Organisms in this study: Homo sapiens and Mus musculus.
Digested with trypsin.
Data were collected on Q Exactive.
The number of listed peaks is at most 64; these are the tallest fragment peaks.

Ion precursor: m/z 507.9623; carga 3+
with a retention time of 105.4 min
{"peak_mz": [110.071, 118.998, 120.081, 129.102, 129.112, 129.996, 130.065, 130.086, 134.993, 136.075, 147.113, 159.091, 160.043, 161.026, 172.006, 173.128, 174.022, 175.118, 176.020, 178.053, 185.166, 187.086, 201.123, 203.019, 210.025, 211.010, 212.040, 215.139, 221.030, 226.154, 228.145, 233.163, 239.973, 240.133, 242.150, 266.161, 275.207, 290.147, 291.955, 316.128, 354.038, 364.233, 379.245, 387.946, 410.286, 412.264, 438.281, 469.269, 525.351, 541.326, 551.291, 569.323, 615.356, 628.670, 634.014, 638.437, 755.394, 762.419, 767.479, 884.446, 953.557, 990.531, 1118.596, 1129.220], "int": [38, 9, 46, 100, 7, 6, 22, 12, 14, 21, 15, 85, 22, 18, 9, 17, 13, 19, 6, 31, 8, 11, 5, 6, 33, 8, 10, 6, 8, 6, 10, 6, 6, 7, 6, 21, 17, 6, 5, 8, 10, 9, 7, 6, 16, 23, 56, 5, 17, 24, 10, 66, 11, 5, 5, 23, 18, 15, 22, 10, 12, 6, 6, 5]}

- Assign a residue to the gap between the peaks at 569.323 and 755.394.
  It works out to 186.071, which fits tryptophan (W) (residue mass 186.079).

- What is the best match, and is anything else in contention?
  RAPLMWELIHKK
P(correct): 99%

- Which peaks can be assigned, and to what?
  y1+ 147.113
y2+ 275.207
y3+ 412.264
y4+ 525.351
y5+ 638.437
y6+ 767.479
y7+ 953.557
b2+ 228.145
b4+ 438.281
b5+ 569.323
b6+ 755.394
b7+ 884.446
y1-H2O+ 129.102
y1-NH3+ 130.086
a1+ 129.112
a4+ 410.286
a5+ 541.326
int(LIH) 364.233
int(IHK) 379.245
Imm-H 110.071
Imm-W 159.091

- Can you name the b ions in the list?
  b2, b4, b5, b6 and b7.